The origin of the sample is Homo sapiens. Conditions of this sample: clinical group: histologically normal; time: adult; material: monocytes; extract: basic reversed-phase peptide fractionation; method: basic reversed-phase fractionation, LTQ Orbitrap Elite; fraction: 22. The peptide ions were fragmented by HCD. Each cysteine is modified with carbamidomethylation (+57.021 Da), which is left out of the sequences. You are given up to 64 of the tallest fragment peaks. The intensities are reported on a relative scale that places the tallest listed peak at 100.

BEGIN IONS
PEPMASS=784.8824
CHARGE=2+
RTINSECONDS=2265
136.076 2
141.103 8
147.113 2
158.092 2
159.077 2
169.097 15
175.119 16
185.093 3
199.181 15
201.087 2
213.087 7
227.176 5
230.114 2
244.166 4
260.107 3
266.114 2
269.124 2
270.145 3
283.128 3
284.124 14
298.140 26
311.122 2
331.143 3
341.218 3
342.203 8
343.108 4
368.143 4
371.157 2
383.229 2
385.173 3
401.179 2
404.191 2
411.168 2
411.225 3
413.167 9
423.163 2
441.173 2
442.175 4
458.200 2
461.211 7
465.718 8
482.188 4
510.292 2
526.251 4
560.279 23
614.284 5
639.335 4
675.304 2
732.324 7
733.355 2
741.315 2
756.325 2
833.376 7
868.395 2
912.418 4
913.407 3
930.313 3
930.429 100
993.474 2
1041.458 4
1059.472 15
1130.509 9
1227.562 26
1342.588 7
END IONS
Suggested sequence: ILDPAEPTGDVGGGDR
Assignment confidence: confident
PTMs: none
Error: +1.5 ppm
Protein match: 2'-5'-oligoadenylate synthase 2 (OAS2, P29728)
Protein positions: 635-650
Precursor neutral mass: 1567.750 Da
What each peak is: 175.119 [y_1 +R], 404.191 [y_4 +GGD], 461.211 [y_5 +G], 560.279 [y_6 +V], 675.304 [y_7 +D], 732.324 [y_8 +G], 833.376 [y_9 +T], 930.429 [y_10 +P], 465.718 [y_10++], 1059.472 [y_11 +E], 1130.509 [y_12 +A], 1227.562 [y_13 +P], 614.284 [y_13++], 1342.588 [y_14 +D], 227.176 [b_2 +IL], 342.203 [b_3 +D], 510.292 [b_5 +PA], 639.335 [b_6 +E], 158.092 [y_1-NH3], 912.418 [y_10-H2O], 913.407 [y_10-NH3], 1041.458 [y_11-H2O], 199.181 [a_2], 141.103 [PA-CO internal], 159.077 [TG internal], 169.097 [PA internal], 185.093 [DP-CO internal], 201.087 [AE internal], 213.087 [DP internal], 284.124 [DPA internal], 298.140 [PAE internal], 371.157 [PTGD internal], 385.173 [EPTG internal], 413.167 [DPAE internal]